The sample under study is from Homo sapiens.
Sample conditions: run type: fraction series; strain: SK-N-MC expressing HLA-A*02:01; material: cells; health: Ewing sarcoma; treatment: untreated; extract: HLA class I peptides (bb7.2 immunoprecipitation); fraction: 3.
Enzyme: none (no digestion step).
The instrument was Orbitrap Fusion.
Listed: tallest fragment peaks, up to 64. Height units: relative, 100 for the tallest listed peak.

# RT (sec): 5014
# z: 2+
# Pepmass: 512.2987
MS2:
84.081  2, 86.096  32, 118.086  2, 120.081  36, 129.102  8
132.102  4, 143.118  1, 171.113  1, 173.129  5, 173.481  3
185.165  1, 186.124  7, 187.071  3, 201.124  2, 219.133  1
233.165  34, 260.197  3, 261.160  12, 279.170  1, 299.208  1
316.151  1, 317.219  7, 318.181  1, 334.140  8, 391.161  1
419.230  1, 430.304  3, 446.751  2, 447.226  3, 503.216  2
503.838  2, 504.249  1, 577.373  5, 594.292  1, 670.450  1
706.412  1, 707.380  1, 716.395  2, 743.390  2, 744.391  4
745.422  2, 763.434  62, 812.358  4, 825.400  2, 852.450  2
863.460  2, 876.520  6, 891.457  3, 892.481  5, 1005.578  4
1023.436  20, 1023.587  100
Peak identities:
132.10	y1+ +I
260.20	y2+ +K
317.22	y3+ +G
430.30	y4+ +I
577.37	y5+ +F
706.41	y6+ +E
763.43	y7+ +G
876.52	y8+ +I
261.16	b2+ +FI
318.18	b3+ +G
447.23	b4+ +E
594.29	b5+ +F
707.38	b6+ +I
446.75	b8++ +GK
299.21	y3-H2O+
745.42	y7-H2O+
233.17	a2+
419.23	a4+
1023.59	parent+
143.12	IG-CO internal
171.11	IG internal
186.12	GK internal
187.07	GE internal
334.14	GEF internal
84.08	imm(K-NH3)
86.10	imm(L/I)
120.08	imm(F)
Putative peptide: FIGEFIGKI, 99%
Chemical formula: C51H78N10O12
Monoisotopic mass: 1022.5801 Da
Precursor error: +2.7 ppm
Matched intensity: 81%
Cleavages seen: 8 of 8
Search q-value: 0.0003
Protein: Rho GTPase-activating protein 5 (ARHGAP5, Q13017)
Species: Homo sapiens
Observed mass: 1022.583 Da